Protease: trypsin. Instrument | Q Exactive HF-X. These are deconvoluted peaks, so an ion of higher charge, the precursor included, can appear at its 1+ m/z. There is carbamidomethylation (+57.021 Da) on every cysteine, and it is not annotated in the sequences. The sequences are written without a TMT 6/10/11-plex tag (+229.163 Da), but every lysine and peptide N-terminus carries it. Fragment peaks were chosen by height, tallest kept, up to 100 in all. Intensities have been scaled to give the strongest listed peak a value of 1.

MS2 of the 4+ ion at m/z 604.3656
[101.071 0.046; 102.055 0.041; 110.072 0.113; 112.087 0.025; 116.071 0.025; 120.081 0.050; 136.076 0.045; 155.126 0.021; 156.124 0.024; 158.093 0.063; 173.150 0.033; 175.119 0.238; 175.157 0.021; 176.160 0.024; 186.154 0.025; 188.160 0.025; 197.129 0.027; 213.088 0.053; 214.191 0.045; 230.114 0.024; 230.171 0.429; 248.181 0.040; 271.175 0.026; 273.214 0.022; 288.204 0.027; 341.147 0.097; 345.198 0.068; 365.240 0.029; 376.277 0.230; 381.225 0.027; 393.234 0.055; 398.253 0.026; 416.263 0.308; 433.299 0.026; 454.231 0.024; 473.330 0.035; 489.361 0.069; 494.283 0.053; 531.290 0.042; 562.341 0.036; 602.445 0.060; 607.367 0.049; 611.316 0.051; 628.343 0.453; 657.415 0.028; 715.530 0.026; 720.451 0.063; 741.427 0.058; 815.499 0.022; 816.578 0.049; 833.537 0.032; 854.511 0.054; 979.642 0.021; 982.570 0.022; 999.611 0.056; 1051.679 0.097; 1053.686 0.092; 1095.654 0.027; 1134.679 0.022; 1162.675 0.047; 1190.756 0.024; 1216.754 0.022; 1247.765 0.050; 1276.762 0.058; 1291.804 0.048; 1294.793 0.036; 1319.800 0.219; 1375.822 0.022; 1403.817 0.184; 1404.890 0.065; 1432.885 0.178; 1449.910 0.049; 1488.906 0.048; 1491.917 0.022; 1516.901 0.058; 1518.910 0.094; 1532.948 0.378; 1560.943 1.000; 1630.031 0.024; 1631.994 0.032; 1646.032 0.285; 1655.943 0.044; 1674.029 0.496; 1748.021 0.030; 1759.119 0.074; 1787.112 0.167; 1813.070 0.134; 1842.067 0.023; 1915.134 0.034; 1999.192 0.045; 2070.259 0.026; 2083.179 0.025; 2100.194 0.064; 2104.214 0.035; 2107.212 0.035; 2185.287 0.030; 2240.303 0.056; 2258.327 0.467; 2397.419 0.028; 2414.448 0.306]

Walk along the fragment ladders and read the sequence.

The precursor at m/z 604.3656 with charge 4+ has a neutral mass of 2413.433 Da.

y series, C-terminal end first, starting from the mass of water plus a proton (19.018):
y1 175.119: +156.101 = R
y2 288.204: +113.085 = L/I
y3 416.263: +128.059 = Q
y4 531.290: +115.027 = D
y5 628.343: +97.053 = P
y6 741.427: +113.084 = L/I
y7 854.511: +113.084 = L/I
y8 982.570: +128.059 = Q
y9 1095.654: +113.084 = L/I
y? 2070.259: +974.605 = residues left unassigned
MH+ exceeds the last y ion by 344.18, corresponding to D with the terminal +229.16

Starting from a proton (1.007), the b series reads from the N-terminus:
b1 345.198: +344.191 = D with the terminal +229.16
b? 1190.756: +845.558 = residues left unassigned
b? 1319.800: +129.044 = E
b? 1432.885: +113.085 = L/I
b? 1560.943: +128.058 = Q
b? 1674.029: +113.086 = L/I
b? 1787.112: +113.083 = L/I
b? 1999.192: +212.080 = a gap, perhaps D + P
Subtract the last b ion from the whole peptide (MH+, less water): 397.24 = residues left unassigned

Partial sequence: D[845.558 Da]ELQLLPDQLR. Mass does not tell L from I, so L stands for either.

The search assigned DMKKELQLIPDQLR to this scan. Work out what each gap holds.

Gap 845.558 -> MK[TMT6plex]K[TMT6plex] (845.556)
Its calculated mass is 2413.434 Da, and the precursor gives 2413.433.

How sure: 99%
Peak labels:
| m/z | ion |
|---|---|
| 1560.943 | b7+ |
| 1674.029 | b8+ |
| 628.343 | y5+ |
| 230.171 | tag ion |
| 1532.948 | a7+ |
| 416.263 | y3+ |
| 2414.448 | p+ |
| 1646.032 | a8+ |
| 175.119 | y1+ |
| 1319.800 | b5+ |
| 1432.885 | b6+ |
| 1787.112 | b9+ |
| 341.147 | PDQ internal |
| 1759.119 | a9+ |
| 345.198 | b1+ |
| 1404.890 | a6+ |
| 158.093 | y1-NH3+ |
| 741.427 | y6+ |
| 854.511 | y7+ |
| 213.088 | PD internal |
| 611.316 | y5-NH3+ |
| 1291.804 | a5+ |
| 101.071 | Q immonium |
| 1999.192 | b11+ |
| 531.290 | y4+ |
| 102.055 | E immonium |
| 1095.654 | y9+ |
| 288.204 | y2+ |
| 2070.259 | y13+ |
| 398.253 | y3-H2O+ |
| 715.530 | KK internal |
| 271.175 | y2-NH3+ |
| 112.087 | R-NH3 immonium |
| 454.231 | IPDQ internal |
| 1190.756 | b4+ |
| 982.570 | y8+ |